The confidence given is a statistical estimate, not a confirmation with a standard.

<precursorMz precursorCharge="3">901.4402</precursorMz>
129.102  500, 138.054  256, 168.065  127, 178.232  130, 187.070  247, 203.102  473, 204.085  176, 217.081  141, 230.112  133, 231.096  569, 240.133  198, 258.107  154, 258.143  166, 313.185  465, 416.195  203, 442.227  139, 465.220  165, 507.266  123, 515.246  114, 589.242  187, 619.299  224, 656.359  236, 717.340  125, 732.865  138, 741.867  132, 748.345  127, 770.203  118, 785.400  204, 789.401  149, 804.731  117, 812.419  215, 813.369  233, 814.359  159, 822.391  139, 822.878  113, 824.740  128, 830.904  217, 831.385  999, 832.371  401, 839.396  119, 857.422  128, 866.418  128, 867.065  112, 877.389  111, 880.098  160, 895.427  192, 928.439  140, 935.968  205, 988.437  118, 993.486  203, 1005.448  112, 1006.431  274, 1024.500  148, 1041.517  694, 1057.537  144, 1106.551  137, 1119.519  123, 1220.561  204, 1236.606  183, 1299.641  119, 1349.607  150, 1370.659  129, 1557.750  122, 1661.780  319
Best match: ETQETKDLSM(+15.99)STRSLKFGRQTGGE
Conf.: uncertain, 60%
Precursor neutral mass: 2701.299 Da
Interpreted peaks:
187.07 → y_2-H2O
203.10 → a_2
231.10 → b_2
589.24 → b_5
717.34 → b_6
814.36 → b_7-H2O
824.74 → y_22+++
832.37 → b_7
880.10 → parent-CH4SO+++
895.43 → parent-H2O+++
935.97 → y_17++
993.49 → y_18++
1057.54 → y_19++
1106.55 → b_19++
1236.61 → y_22++

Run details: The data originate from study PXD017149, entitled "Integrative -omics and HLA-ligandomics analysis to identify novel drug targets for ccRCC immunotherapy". Sample source (organism): Homo sapiens. The sample: material: tumor tissue; clinical group: clear cell renal cell carcinoma; extract: HLA class II peptides (Tü39 and L243 immunoprecipitation). No protease was added before measurement. Fragmentation: HCD; instrument: LTQ Orbitrap.